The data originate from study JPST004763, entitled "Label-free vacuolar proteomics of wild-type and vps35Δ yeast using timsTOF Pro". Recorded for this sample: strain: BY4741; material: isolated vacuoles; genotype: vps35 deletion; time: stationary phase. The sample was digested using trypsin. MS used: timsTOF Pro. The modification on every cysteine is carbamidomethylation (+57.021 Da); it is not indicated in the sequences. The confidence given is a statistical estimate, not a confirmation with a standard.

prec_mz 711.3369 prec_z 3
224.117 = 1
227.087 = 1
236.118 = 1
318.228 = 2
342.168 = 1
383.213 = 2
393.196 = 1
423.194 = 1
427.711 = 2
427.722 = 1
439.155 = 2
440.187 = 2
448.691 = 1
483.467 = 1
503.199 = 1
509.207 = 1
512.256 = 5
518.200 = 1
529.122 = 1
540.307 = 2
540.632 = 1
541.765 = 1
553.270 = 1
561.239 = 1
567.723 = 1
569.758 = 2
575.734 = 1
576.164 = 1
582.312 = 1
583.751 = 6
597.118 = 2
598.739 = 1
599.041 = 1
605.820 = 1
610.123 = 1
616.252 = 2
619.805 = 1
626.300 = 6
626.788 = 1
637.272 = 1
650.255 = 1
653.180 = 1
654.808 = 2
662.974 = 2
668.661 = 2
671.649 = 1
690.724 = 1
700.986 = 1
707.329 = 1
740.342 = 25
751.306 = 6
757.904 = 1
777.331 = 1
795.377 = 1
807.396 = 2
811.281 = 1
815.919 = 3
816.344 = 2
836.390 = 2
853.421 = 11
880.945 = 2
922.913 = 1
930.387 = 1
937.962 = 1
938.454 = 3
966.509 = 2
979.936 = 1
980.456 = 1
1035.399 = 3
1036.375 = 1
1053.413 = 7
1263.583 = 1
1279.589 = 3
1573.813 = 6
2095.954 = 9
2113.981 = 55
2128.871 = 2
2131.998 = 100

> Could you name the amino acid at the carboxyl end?
R (arginine).

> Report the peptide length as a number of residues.
The peptide is 18 residues long.

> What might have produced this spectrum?
EQDEGHDLELLLNNEHAR 0.99

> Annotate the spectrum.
{"y3": 383.21, "internal DEGH": 439.16, "y4": 512.26, "b9-H2O++": 518.20, "y9++": 540.31, "b10++": 583.75, "y5": 626.30, "y6": 740.34, "y14-NH3++": 807.40, "b7": 811.28, "y14++": 815.92, "y7-NH3": 836.39, "y7": 853.42, "y16++": 937.96, "y8": 966.51, "b9-H2O": 1035.40, "b9-NH3": 1036.38, "b9": 1053.41, "b11": 1279.59, "y13": 1573.81, "precursor": 2132.00}

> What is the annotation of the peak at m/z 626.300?
The ion observed at m/z 626.300 is y5. It represents the last 5 residues (NEHAR), charge 1+.

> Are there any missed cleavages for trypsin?
None present.

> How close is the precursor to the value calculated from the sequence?
The m/z should be 711.3383 in theory, so the error is -1.9 ppm.

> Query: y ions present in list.
y3, y4, y5, y6, y7, y8, y9, y13, y14 and y16.